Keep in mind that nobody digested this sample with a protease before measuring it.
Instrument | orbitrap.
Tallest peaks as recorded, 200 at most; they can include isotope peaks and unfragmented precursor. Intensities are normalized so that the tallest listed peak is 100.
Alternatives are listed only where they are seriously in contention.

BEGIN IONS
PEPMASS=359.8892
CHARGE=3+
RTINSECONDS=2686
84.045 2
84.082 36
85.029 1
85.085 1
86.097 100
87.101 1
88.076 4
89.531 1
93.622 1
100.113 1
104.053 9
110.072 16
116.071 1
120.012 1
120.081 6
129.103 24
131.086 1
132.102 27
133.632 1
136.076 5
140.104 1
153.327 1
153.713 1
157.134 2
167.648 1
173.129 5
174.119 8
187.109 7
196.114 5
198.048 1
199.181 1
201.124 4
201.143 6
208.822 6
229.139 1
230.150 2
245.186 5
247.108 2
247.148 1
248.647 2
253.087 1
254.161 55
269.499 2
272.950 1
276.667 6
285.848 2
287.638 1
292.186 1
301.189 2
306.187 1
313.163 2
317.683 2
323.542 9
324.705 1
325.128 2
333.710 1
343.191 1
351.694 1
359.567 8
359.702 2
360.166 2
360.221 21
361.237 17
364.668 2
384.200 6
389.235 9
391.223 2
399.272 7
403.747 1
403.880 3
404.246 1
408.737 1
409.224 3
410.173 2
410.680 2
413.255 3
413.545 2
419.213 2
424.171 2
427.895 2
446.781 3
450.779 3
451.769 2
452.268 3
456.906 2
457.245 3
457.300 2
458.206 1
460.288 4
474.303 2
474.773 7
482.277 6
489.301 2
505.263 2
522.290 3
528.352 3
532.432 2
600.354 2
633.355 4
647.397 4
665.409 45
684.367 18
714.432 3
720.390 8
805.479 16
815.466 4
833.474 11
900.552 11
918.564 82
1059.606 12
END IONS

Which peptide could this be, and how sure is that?
1) RPHGGKSLLL [99%]

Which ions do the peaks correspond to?
m/z 84.082: Imm-K-NH3
m/z 85.085: Imm-K-NH3 isotope
m/z 86.097: Imm-L/I
m/z 87.101: Imm-L/I isotope
m/z 110.072: Imm-H
m/z 132.102: y1
m/z 187.109: b3-H2O 2+
m/z 196.114: b3 2+
m/z 245.186: y2
m/z 254.161: b2
m/z 351.694: b7-H2O 2+
m/z 391.223: b3
m/z 403.747: y8-H2O 2+
m/z 505.263: b5
m/z 633.355: b6
m/z 720.390: b7
m/z 805.479: a8
m/z 815.466: b8-H2O
m/z 833.474: b8

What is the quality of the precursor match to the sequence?
theoretical_mz=359.8891; error=+0.3 ppm.